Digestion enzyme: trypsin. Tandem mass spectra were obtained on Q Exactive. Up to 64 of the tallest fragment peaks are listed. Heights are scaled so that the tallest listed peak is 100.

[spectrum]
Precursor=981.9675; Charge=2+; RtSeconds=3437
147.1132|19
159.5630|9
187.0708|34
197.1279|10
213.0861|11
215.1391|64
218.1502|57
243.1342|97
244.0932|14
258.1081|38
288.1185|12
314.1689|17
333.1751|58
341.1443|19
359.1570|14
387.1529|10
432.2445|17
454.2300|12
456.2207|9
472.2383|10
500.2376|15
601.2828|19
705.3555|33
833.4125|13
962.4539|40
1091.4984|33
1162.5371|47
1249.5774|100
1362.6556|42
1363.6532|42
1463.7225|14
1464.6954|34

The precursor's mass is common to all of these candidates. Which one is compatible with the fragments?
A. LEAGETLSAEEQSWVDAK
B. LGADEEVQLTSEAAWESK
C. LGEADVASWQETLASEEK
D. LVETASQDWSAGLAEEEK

A fits best. The b and y ions that match come to 15 for A, 1 for B, 1 for C and 1 for D.

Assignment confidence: 99%
Ion assignments: y11 = 1249.5774; b2 = 243.1342; a2 = 215.1391; y3 = 333.1751; y2 = 218.1502; y10 = 1162.5371; y12 iso1 = 1363.6532; y12 = 1362.6556; y8 = 962.4539; int(EQ) = 258.1081; int(GE) = 187.0708; y9 = 1091.4984; y6 = 705.3555; b6 = 601.2828; y1 = 147.1132; b3 = 314.1689; y4 = 432.2445; b5 = 500.2376; int(AGET) = 359.1570; y7 = 833.4125; int(GET) = 288.1185; a5 = 472.2383; int(EEQ) = 387.1529